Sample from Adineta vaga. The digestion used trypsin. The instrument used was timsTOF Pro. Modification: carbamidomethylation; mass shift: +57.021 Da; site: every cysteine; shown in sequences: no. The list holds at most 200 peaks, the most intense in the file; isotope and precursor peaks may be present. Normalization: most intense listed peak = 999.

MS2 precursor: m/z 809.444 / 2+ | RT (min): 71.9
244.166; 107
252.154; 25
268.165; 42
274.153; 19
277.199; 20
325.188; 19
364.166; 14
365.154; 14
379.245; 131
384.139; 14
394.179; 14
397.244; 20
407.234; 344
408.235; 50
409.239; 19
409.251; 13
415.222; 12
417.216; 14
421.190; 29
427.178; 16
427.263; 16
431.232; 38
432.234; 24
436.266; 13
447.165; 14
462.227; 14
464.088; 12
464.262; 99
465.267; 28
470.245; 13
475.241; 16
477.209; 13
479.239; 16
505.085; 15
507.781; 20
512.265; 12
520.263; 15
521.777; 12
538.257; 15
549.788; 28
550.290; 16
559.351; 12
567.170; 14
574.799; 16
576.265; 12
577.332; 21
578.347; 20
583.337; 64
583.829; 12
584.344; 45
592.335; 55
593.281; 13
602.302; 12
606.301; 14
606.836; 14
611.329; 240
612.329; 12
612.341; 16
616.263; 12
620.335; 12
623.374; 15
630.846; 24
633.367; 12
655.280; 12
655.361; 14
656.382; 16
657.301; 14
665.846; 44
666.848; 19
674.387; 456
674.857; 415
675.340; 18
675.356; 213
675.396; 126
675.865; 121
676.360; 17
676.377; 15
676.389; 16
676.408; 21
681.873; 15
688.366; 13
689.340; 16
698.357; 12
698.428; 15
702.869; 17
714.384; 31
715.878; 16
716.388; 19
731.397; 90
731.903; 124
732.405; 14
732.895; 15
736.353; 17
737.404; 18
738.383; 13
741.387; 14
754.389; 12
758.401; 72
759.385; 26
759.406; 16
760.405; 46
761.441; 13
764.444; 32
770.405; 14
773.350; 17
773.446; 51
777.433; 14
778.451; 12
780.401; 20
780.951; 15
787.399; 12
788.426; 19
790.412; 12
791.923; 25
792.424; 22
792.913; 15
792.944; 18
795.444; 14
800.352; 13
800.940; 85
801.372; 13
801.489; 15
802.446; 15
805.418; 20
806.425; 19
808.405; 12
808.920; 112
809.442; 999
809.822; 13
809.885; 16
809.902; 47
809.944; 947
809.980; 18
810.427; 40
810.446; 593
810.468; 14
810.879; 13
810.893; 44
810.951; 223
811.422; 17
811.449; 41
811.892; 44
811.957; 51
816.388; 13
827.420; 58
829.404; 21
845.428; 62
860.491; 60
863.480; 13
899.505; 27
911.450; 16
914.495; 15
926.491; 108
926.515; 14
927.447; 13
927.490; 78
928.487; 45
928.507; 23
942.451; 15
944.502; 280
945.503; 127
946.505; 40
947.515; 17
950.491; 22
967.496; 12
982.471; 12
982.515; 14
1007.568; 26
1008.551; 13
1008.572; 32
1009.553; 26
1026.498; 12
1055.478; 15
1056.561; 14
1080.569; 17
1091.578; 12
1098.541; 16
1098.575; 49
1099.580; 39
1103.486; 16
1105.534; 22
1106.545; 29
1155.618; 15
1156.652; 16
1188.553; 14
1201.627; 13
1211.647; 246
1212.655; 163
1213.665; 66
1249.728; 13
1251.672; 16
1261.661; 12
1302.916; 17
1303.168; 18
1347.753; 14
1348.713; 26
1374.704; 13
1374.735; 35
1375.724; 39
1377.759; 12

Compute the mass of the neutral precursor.
1616.873 Da, calculated as (m/z − 1.00728) × 2.

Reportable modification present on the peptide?
No modifications to list.

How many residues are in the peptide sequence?
The peptide is 15 residues long.

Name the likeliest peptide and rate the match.
GVLHGFFSVPGIYPK
P(correct): 0.99

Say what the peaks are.
ion	m/z
y2	244.166
y5	577.332
y6	674.387
y7	773.446
y8	860.491
y9	1007.568
y12	1348.713
y12 2+	674.857
y13 2+	731.397
b4	407.234
b5	464.262
b6	611.329
b7	758.401
b8	845.428
b9	944.502
b11	1098.575
b11 2+	549.788
b12	1211.647
b13	1374.735
y12-H2O 2+	665.846
b8-H2O	827.420
b9-H2O	926.491
b10-H2O 2+	512.265
b11-H2O	1080.569
a4	379.245
a5	436.266
a6	583.337
p-NH3 2+	800.940
p 2+	809.442
internal PGI	268.165
internal FSVP	431.232
b4 13C	408.235
b4 13C2	409.239
b5 13C	465.267
b11 2+ 13C	550.290
a6 13C	584.344
b6 13C	612.329
y12 2+ 13C	675.356
y13 2+ 13C	731.903
y13 2+ 13C2	732.405
b7 13C	759.406
b9-H2O 13C	927.490
b9-H2O 13C2	928.487
b9 13C	945.503
b9 13C2	946.505
b9 13C3	947.515
y9 13C	1008.572
b11 13C	1099.580
b12 13C	1212.655
b12 13C2	1213.665

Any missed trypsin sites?
Zero missed sites.

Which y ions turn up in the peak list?
y2, y5, y6, y7, y8, y9, y12 and y13.